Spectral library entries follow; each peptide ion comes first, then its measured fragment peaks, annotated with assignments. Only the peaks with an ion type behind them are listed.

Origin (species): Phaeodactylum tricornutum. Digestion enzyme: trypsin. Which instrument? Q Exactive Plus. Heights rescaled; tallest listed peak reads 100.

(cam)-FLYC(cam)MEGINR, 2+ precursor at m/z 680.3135
BEGIN PEAKS
peak 102.055 3 "E immonium"
peak 112.087 2 "R-NH3 immonium"
peak 120.080 18 "F immonium"
peak 133.042 2 "C(cam) immonium"
peak 136.075 19 "Y immonium"
peak 143.117 13 "int(GI-CO)"
peak 158.091 3 "y1-NH3"
peak 171.112 15 "int(GI)"
peak 175.118 16 "y1"
peak 177.101 100 "a1"
peak 272.134 4 "y2-NH3"
peak 289.160 4 "y2"
peak 290.185 89 "a2"
peak 318.179 15 "b2"
peak 324.099 5 "int(YC(cam))"
peak 459.265 15 "y4"
peak 478.140 2 "int(C(cam)MEG)"
peak 481.241 2 "b3"
peak 588.307 9 "y5"
peak 719.346 14 "y6"
peak 862.351 3 "y7-NH3"
peak 879.376 26 "y7"
peak 1025.407 3 "y8-NH3"
peak 1042.439 63 "y8"
peak 1155.521 10 "y9"
END PEAKS
P(correct): 0.85